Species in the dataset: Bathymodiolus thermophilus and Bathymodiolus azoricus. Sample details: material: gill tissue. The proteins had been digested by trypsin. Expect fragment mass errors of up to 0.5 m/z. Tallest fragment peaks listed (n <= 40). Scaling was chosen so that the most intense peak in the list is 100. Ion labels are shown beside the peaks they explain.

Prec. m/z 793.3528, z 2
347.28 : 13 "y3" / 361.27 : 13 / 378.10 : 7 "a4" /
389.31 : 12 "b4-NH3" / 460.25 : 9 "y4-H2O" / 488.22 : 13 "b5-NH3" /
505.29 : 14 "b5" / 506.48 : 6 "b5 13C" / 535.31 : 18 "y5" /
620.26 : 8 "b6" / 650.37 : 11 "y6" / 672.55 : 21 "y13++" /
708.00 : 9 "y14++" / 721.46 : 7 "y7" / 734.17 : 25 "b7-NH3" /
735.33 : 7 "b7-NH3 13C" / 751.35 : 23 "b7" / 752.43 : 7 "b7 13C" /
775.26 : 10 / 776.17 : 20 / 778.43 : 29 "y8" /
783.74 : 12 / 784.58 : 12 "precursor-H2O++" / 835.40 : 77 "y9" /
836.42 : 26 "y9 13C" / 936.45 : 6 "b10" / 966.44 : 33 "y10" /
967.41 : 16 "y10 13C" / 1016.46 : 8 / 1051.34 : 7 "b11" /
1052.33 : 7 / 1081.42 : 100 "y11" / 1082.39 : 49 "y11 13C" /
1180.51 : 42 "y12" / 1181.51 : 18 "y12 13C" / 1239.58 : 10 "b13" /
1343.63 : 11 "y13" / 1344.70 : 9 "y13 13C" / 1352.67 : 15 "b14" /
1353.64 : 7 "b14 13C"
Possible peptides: {"GNAYVDMGGADGMISK": "99%"}
Calculated mass: 1584.6912 Da
Precursor error: -0.1 ppm
Intensity explained: 91%
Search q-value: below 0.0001
Precursor neutral mass: 1584.691 Da
Order not fixed by the main ion series: G1-N2, G12-M13, S15-K16